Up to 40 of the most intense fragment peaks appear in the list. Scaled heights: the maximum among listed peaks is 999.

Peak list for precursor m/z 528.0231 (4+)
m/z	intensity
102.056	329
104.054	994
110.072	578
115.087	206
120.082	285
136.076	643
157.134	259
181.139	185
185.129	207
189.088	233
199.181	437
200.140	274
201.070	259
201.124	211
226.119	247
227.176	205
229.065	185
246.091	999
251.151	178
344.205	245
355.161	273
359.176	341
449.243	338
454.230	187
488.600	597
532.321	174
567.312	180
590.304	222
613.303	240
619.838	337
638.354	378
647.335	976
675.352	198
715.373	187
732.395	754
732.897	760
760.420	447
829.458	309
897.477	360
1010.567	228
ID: MNLASEPQEVLHIGSAHNR(+6.02) (0.99)
Elemental formula: C82[13C]6H143N29O29S; Protein: PDZ and LIM domain protein 1 (PDLIM1, O00151); Species: Homo sapiens; Order not fixed by the main ion series: M1-N2, A4-E6, P7-Q8, E9-V10, S15-N18
Fragment ions:
102.056	329	immonium E
104.054	994	immonium M
110.072	578	immonium H
115.087	206	unassigned
120.082	285	unassigned
136.076	643	unassigned
157.134	259	internal-LA-CO
181.139	185	y1
185.129	207	internal-LA
189.088	233	unassigned
199.181	437	unassigned
200.140	274	unassigned
201.070	259	unassigned
201.124	211	unassigned
226.119	247	internal-PQ
227.176	205	unassigned
229.065	185	b2-NH3
246.091	999	b2
251.151	178	internal-LH
344.205	245	unassigned
355.161	273	internal-EPQ
359.176	341	b3
449.243	338	y8^2
454.230	187	internal-PQEV
488.600	597	y13^3
532.321	174	unassigned
567.312	180	internal-PQEVL
590.304	222	y5
613.303	240	unassigned
619.838	337	y11^2
638.354	378	unassigned
647.335	976	y6
675.352	198	y12-NH3^2
715.373	187	unassigned
732.395	754	y13^2
732.897	760	y13^2 13C
760.420	447	y7
829.458	309	unassigned
897.477	360	y8
1010.567	228	y9

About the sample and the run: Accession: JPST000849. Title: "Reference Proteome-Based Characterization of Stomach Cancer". The biological material was derived from Homo sapiens. Recorded for this sample: strain: SNU-16; material: cells; health: stomach cancer; fraction: fraction 6. Proteins were proteolysed with trypsin. Instrument and fragmentation method: Q Exactive, HCD.